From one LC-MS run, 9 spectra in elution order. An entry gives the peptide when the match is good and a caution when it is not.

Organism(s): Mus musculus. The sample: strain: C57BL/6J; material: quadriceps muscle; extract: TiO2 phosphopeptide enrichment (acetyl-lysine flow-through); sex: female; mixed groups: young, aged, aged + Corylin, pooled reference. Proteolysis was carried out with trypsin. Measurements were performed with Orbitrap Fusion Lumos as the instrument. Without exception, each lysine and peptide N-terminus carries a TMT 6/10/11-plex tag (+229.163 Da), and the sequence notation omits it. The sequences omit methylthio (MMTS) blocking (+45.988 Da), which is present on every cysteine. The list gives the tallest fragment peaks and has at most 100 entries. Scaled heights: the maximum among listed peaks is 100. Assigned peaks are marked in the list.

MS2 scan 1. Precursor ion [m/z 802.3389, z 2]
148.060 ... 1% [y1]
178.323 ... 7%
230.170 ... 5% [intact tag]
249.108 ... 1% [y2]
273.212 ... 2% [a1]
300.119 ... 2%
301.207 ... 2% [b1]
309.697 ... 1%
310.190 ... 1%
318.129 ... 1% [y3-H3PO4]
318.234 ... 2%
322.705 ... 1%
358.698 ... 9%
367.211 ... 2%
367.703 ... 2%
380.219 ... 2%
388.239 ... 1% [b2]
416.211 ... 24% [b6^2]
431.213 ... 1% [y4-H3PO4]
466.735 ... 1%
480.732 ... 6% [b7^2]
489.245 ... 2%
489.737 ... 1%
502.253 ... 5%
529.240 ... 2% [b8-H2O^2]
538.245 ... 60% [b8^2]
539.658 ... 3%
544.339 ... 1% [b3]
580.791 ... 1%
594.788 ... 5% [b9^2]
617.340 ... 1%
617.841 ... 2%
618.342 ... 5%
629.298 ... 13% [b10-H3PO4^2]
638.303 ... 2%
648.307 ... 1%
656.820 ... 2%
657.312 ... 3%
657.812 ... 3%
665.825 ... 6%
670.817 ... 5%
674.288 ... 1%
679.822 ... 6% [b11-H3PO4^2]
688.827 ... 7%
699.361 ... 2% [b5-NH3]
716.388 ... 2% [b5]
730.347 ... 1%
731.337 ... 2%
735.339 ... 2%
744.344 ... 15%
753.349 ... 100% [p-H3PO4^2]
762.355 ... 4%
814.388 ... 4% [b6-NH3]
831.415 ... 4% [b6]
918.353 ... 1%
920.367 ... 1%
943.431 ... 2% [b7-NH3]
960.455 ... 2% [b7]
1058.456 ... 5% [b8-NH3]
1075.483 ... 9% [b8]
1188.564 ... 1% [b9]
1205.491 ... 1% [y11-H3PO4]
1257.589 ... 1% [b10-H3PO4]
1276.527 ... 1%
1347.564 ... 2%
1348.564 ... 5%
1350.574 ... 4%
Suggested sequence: ASRGDDEDIS[Phospho]TE [fairly confident, 95%]
Mods: phosphorylation on S10; Elemental formula: C57[13C]4H100N16[15N]O31P; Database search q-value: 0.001

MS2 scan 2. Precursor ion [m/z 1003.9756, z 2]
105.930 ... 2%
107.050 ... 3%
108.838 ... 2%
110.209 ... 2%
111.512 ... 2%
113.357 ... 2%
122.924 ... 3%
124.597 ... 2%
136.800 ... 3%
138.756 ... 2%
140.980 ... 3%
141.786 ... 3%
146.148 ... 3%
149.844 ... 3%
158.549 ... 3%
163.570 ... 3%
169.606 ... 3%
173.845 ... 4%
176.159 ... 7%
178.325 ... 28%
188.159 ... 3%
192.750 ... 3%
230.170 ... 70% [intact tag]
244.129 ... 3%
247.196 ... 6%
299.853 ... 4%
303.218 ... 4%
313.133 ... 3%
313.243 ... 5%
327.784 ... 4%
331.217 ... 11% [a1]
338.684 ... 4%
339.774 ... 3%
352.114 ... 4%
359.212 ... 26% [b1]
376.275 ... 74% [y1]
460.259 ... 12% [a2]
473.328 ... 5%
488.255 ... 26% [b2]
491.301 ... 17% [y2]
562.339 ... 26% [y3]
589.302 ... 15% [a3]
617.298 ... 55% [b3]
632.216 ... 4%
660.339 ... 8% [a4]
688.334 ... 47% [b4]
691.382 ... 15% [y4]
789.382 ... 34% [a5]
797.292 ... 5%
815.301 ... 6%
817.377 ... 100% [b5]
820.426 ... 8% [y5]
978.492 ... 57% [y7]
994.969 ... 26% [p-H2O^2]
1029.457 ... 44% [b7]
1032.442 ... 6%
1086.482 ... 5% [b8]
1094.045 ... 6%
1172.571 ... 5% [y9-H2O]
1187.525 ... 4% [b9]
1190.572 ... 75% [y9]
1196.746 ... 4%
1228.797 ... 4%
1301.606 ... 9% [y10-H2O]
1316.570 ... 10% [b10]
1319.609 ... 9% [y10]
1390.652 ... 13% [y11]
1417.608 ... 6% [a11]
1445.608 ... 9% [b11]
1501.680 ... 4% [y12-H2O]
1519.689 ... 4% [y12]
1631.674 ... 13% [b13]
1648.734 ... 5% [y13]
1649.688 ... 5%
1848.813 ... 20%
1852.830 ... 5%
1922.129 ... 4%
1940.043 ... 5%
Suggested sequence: EEQ[Deamidated]AEPDGTEEADK [confident, 99%]
Mods: deamidation on Q3; Elemental formula: C77[13C]8H133N17[15N]2O36; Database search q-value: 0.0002

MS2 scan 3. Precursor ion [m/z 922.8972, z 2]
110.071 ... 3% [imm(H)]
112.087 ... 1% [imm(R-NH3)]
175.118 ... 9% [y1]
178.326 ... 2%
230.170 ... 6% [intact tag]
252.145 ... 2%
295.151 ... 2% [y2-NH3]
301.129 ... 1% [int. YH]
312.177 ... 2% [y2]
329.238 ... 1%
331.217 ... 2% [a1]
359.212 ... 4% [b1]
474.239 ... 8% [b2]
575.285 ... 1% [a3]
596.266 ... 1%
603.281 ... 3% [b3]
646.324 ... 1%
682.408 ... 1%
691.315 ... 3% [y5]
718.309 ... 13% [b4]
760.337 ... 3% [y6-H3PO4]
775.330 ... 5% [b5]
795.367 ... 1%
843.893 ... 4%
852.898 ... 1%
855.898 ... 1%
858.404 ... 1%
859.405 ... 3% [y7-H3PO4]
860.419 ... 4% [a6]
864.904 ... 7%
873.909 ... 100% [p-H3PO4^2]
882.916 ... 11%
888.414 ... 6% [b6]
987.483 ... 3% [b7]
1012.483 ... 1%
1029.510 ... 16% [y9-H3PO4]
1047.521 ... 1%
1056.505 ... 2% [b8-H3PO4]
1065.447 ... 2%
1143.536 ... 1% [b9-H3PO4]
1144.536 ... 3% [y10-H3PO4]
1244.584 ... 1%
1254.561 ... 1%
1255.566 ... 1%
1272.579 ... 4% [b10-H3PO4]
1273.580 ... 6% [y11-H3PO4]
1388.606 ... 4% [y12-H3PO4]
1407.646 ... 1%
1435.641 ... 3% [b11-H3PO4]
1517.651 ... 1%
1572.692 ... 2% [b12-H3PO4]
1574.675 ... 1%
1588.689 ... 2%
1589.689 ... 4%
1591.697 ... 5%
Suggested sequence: EDEDGIVS[Phospho]SEYHR [confident, 98%]
Mods: phosphorylation on S8; Elemental formula: C71[13C]4H115N19[15N]O32P

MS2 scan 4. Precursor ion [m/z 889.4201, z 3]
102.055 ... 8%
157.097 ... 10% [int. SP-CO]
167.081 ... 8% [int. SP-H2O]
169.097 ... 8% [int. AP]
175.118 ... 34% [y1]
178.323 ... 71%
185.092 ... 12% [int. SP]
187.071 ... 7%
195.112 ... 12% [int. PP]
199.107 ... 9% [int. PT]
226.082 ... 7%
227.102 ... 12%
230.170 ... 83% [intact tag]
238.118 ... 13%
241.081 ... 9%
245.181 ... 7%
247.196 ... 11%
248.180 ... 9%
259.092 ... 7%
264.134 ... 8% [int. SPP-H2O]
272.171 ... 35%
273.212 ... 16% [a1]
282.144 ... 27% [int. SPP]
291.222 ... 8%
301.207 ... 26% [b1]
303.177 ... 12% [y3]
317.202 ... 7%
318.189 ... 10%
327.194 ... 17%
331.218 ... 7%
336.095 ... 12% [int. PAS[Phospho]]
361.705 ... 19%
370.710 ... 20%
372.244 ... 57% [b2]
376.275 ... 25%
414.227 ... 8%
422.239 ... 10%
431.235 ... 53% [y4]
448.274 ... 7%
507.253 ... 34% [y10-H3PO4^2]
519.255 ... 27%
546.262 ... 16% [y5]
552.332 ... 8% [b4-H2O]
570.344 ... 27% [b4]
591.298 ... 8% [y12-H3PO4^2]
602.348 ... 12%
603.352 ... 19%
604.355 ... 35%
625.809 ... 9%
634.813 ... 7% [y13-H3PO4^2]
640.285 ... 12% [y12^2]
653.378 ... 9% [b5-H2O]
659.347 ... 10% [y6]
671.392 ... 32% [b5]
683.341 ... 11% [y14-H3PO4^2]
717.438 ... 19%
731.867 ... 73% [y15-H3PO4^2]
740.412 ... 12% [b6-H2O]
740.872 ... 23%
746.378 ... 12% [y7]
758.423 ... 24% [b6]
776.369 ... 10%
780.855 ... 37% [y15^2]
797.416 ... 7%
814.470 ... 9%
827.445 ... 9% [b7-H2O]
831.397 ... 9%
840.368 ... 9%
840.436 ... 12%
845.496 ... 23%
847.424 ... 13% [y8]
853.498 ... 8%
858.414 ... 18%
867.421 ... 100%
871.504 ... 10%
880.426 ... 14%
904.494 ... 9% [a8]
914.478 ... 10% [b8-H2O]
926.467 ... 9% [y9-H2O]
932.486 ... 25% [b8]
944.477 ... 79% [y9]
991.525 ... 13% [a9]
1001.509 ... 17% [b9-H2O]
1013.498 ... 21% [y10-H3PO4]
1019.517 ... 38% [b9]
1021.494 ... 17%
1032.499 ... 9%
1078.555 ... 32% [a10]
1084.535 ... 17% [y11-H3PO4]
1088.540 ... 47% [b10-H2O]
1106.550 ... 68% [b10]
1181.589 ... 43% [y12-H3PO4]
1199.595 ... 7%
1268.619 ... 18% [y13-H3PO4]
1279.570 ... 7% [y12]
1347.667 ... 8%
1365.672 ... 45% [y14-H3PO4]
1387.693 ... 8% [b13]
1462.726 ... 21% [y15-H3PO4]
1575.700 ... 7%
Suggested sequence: AAPTTSSSSSPPSPAS[Phospho]PTSLN[Deamidated]QGAR [fairly confident, 90%]
Mods: phosphorylation on S16 and deamidation on N21; Elemental formula: C104[13C]4H178N30[15N]O45P

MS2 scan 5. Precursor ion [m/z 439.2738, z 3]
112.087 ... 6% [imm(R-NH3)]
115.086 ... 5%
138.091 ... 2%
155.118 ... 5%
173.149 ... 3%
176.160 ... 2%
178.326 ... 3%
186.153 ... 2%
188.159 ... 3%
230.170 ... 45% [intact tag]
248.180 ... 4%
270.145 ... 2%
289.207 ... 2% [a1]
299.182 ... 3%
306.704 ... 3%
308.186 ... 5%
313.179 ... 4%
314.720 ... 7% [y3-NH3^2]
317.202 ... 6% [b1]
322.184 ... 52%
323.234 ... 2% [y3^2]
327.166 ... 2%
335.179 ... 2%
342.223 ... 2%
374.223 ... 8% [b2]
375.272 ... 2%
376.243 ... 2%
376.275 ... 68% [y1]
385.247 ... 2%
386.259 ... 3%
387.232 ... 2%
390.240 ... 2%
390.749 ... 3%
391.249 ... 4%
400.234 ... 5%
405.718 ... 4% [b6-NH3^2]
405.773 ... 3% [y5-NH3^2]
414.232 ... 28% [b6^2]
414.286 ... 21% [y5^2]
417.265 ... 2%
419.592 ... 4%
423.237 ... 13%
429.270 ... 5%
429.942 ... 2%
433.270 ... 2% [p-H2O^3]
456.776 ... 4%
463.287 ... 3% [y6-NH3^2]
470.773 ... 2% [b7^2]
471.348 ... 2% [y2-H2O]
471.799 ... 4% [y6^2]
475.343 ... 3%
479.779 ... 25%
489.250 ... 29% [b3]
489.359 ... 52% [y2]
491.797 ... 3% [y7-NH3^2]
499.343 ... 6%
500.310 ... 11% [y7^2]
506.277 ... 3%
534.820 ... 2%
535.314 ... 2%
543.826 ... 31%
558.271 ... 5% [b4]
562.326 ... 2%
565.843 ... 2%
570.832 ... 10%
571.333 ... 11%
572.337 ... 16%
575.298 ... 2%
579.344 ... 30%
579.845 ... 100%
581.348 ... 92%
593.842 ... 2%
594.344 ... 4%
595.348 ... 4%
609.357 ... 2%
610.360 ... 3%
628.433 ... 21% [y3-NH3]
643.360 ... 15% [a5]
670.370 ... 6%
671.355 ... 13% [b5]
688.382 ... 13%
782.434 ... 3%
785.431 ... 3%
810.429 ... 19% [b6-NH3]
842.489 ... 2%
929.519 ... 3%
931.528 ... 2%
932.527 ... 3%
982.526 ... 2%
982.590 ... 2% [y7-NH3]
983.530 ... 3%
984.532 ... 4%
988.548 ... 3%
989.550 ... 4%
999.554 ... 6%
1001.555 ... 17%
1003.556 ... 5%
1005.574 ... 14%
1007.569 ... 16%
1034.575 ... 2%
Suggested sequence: SGDS[Dehydrated]LRIK [fairly confident, 90%]
Mods: dehydration on S4; Elemental formula: C52[13C]8H104N14[15N]2O16; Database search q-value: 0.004

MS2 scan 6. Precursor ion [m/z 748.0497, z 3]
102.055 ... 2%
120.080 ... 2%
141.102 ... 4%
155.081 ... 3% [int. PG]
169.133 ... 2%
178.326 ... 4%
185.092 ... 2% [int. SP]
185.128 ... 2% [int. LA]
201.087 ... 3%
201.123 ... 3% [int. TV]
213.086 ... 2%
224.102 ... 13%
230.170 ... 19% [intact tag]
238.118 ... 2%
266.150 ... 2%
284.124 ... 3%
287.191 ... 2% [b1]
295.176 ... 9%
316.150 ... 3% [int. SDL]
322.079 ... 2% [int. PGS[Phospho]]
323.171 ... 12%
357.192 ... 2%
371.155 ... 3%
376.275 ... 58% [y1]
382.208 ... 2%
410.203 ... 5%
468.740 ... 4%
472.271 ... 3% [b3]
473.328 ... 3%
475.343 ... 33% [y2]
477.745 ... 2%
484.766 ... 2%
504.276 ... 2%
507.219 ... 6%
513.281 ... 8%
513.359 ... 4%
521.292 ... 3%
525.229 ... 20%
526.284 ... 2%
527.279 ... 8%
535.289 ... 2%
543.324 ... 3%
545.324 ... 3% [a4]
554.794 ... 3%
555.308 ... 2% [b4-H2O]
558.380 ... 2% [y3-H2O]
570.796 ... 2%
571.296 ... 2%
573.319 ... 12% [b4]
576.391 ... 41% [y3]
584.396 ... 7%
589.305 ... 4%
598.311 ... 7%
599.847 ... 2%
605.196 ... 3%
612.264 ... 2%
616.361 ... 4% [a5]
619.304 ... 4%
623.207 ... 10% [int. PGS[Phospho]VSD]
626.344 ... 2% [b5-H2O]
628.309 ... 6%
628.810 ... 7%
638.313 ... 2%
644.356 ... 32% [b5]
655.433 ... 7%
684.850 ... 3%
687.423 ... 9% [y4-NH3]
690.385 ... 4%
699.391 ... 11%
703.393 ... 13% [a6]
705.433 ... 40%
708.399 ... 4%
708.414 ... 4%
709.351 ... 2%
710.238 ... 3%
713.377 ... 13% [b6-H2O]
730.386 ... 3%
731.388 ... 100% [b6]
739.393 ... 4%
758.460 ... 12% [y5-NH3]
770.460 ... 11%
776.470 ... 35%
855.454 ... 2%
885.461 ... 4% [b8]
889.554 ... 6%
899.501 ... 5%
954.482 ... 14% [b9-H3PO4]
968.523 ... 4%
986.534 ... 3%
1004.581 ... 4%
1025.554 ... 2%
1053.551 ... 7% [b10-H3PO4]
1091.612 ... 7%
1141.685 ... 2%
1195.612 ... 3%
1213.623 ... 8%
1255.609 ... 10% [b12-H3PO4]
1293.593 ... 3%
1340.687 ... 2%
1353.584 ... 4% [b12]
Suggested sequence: GQGTASPGS[Phospho]VSDLAQTVK with an M+1 precursor [confident, 98%]
Mods: phosphorylation on S9; Elemental formula: C86[13C]8H160N23[15N]2O35P

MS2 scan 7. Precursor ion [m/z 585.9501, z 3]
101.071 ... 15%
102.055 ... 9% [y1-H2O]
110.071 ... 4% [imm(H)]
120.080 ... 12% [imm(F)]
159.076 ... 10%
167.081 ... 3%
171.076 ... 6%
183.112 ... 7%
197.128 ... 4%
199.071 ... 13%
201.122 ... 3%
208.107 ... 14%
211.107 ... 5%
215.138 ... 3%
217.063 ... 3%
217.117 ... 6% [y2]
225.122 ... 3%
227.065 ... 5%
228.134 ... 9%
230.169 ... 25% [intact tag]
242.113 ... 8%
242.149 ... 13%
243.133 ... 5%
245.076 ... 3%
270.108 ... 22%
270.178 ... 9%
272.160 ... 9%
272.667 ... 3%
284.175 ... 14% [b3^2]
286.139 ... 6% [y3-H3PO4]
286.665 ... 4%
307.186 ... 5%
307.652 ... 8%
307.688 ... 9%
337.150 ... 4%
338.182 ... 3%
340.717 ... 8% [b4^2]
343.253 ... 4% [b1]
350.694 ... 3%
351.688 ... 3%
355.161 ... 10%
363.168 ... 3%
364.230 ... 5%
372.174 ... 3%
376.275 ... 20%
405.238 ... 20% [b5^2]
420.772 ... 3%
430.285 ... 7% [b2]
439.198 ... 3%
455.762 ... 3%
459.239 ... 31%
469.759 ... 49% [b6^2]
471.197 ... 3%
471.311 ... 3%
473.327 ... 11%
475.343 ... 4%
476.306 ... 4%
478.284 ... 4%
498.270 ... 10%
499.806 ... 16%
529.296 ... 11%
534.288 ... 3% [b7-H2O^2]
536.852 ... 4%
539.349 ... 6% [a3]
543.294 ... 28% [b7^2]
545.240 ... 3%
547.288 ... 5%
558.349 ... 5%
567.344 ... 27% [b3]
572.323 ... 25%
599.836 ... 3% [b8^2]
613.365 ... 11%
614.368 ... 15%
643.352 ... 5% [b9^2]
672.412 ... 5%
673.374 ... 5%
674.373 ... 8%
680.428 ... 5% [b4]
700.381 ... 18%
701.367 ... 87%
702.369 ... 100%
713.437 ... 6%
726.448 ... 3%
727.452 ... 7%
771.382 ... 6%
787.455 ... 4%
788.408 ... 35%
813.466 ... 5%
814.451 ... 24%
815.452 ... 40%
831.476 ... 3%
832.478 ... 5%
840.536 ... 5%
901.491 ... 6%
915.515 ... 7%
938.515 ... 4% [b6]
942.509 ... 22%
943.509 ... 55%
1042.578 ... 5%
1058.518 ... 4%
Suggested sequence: LSHIEEFISSS[Phospho]PT [fairly confident, 90%] / LSHIEEFISS[Phospho]SPT [doubtful, 10%]
The site of the modification is ambiguous.
Mods: phosphorylation on S11; Elemental formula: C72[13C]4H120N16[15N]O28P

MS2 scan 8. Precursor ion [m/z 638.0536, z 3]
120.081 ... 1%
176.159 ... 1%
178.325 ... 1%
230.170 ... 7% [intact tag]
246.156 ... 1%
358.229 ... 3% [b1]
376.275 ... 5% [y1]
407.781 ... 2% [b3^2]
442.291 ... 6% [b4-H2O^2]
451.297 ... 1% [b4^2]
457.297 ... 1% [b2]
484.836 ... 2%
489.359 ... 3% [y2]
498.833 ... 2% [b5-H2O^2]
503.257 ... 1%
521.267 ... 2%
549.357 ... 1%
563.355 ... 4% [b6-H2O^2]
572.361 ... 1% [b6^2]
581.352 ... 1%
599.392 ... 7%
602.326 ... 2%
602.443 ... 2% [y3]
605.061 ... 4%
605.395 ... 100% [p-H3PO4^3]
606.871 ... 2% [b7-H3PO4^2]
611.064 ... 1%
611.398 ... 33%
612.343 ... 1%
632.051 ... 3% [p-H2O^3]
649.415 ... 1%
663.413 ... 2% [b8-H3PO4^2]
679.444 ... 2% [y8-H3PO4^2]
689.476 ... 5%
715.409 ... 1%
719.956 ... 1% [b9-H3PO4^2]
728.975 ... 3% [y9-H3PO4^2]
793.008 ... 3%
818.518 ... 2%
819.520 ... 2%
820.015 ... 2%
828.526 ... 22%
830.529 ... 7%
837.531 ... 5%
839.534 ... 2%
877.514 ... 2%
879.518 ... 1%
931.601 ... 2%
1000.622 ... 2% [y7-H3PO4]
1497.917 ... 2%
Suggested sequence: QVKSLQ[Deamidated]S[Phospho]LLK [leaning, 80%]

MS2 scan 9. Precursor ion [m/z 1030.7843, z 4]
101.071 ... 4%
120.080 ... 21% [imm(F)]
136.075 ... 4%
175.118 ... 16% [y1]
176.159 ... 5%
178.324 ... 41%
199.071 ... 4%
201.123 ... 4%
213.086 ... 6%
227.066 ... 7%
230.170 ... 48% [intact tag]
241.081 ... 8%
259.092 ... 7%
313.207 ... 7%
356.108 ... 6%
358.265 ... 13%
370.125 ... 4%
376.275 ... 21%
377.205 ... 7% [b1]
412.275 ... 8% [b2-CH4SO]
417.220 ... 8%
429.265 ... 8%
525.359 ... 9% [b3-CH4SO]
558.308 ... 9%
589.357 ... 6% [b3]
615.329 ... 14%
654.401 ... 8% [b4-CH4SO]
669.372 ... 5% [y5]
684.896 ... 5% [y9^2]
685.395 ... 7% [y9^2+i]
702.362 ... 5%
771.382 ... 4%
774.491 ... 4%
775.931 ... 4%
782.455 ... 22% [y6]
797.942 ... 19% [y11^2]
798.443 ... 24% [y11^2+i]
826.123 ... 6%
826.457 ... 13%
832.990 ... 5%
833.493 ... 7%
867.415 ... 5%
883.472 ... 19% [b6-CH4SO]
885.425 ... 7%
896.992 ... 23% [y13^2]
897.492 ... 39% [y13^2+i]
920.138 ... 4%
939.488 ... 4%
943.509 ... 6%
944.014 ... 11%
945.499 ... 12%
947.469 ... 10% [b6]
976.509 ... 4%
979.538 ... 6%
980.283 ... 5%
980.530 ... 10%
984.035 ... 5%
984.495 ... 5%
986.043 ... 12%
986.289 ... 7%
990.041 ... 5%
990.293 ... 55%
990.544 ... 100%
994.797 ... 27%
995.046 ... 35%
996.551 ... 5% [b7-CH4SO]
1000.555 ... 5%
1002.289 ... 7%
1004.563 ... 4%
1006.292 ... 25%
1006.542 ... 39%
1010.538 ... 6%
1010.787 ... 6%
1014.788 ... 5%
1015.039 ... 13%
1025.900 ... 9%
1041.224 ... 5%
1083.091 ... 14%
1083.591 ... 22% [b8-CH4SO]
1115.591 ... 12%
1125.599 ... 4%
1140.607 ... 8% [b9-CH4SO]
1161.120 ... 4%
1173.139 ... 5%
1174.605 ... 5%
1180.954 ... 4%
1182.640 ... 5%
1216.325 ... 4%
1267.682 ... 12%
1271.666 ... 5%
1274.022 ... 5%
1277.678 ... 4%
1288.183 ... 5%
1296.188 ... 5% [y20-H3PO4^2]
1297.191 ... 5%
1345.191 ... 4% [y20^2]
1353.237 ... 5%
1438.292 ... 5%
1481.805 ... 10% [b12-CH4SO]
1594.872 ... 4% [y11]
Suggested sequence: M[Oxidation]VIENDLSGLIDFTRLPS[Phospho]PTPENKDLFFVTR with an M+1 precursor [tentative, 60%] / M[Oxidation]VIENDLS[Phospho]GLIDFTRLPSPTPENKDLFFVTR with an M+1 precursor [doubtful, 15%] / M[Oxidation]VIENDLSGLIDFT[Phospho]RLPSPTPENKDLFFVTR with an M+1 precursor [doubtful, 10%]
The site of the modification is ambiguous.